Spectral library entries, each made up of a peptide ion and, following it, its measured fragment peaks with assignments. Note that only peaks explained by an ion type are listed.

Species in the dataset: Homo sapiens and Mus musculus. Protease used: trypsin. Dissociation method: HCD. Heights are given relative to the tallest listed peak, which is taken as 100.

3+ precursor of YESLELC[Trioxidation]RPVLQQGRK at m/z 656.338
129.102 18 y1-18
136.076 100 immonium Y
147.113 14 y1
265.118 50 a2
293.113 27 b2
488.297 10 y4
541.333 22 y9(2+)
616.357 13 y5
616.829 14 y10(2+)
673.373 22 y11(2+)
728.888 9 y12-18(2+)
729.432 13 y6
737.896 16 y12(2+)
794.435 12 y13(2+)
837.950 68 y14(2+)
902.474 15 y15(2+)
925.560 32 y8
Match confidence: very likely